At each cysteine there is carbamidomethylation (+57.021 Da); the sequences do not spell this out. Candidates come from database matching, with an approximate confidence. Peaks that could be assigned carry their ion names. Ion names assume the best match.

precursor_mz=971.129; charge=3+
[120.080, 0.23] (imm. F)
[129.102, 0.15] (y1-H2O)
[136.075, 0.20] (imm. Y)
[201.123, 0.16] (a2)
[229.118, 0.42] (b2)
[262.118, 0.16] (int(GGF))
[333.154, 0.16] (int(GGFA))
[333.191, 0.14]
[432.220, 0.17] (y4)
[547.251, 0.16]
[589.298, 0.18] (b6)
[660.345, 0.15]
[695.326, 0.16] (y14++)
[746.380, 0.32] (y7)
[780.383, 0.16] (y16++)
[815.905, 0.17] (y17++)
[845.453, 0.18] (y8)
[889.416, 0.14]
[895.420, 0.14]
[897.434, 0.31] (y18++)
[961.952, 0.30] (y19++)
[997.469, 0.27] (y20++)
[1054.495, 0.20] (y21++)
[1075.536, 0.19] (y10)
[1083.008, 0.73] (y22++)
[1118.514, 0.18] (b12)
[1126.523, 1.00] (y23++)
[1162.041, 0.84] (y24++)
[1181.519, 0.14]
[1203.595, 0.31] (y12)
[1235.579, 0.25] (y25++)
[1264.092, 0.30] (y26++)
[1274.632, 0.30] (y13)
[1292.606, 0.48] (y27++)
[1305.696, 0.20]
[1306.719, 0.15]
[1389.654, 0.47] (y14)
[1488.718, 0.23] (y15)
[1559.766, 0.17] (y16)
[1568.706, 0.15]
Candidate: LDVGGFASGNAEYAAVDAGATEVGKENGNK, 99%
Bonds covered: 21 of 29 | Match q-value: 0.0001 | Order taken from the database: L1-D2, G19-A20, T21-E22, G24-E26, N27-K30

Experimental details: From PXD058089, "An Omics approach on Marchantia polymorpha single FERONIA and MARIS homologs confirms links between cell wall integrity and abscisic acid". The material is from Marchantia polymorpha. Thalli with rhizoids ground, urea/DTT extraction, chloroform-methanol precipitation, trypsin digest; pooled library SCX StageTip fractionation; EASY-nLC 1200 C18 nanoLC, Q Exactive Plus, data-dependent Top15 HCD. The sample: run type: fraction series; material: thallus with rhizoids; pooled conditions: Tak-1, Tak-2, Mpfer-1, Mpmri-1; extract: strong cation exchange fractionation; fraction: SCX fraction 5. The peptides result from digestion with trypsin. Spectra were acquired by HCD fragmentation; the instrument was Q Exactive Plus.